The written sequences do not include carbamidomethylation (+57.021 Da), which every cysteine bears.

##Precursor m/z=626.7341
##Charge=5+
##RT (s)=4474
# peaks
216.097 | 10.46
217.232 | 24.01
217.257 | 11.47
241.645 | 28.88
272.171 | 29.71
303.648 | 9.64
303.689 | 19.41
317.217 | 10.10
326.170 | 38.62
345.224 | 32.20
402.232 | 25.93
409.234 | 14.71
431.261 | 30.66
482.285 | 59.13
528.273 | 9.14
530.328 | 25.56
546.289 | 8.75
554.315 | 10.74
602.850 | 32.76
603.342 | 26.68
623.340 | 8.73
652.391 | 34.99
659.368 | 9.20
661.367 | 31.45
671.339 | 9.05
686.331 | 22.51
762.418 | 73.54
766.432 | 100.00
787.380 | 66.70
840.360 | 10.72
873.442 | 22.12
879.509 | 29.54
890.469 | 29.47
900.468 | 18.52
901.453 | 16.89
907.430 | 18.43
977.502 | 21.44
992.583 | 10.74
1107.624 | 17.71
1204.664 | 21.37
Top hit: TN(+0.98)GDGYKGLIHQPNTSKLPDLINGIHAVR
How sure: uncertain
Other candidates: TNGDGYKGLIHQPN(+0.98)TSKLPDLINGIHAVR (outside chance); TNGDGYKGLIHQ(+0.98)PNTSKLPDLINGIHAVR (outside chance)
Precursor neutral mass: 3128.634 Da
Peak assignments, assuming the first:
ion	m/z
y7	766.43
y4	482.29
int(LPD)	326.17
y6	652.39
y11++	602.85
y3	345.22
y8	879.51
y4++	241.65
y11+++	402.23
y11	1204.66
b9	907.43
y10	1107.62
y9	992.58
y10++	554.32
int(NT)	216.10
precursor-NH3^5	623.34

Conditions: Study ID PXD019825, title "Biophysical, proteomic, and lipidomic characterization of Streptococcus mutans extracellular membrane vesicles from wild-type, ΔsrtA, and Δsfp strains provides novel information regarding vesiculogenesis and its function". Sample species: Streptococcus mutans serotype C. Experimental condition: material: cytoplasmic membrane; medium: Terleckyj defined medium; genotype: wild type. The proteins had been digested by trypsin. The data come from Q Exactive HF.